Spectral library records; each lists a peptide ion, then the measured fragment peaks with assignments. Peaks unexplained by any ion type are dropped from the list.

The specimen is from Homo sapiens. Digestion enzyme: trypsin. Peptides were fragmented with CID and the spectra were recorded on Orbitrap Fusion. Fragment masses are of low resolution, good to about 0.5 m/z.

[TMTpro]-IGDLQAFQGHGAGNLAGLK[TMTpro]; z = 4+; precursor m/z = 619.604
282.8;35 (y2^2+)
311.3;34 (y3^2+)
346.9;31 (y4^2+)
451.3;999 (y1)
452.3;177 (y1 isotope)
564.4;92 (y2)
565.4;28 (y2 isotope)
603.5;42 (y3-H2O)
604.3;22 (y3-H2O isotope)
692.4;35 (y4)
693.4;14 (y4 isotope)
750.3;38 (b12^2+)
836.2;381 (b14^2+)
892.7;266 (b15^2+)
928.2;121 (b16^2+)
956.7;960 (b17^2+)
Assignment confidence: very high, 99%

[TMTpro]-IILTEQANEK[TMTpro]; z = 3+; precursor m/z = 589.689
347.7;70 (y3^2+)
418.4;45 (b1)
428.8;316 (b5-H2O^2+)
438.0;207 (b5^2+)
447.4;104 (y5^2+)
451.3;782 (y1)
452.3;159 (y1 isotope)
492.8;94 (b6-H2O^2+)
502.0;365 (b6^2+)
531.3;79 (b2)
537.3;999 (b7^2+)
562.5;81 (y7^2+)
580.5;292 (y2)
581.5;145 (y2 isotope)
644.5;180 (b3)
645.5;58 (b3 isotope)
659.0;940 (b9^2+)
676.5;58 (y3-H2O)
677.5;284 (y3-NH3)
678.4;82 (y3-NH3 isotope)
694.4;318 (y3)
695.4;98 (y3 isotope)
745.6;135 (b4)
746.5;67 (b4 isotope)
748.5;229 (y4-NH3)
749.5;107 (y4-NH3 isotope)
765.5;105 (y4)
874.6;132 (b5)
1002.7;61 (b6)
1073.7;90 (b7)
Assignment confidence: very high, 99%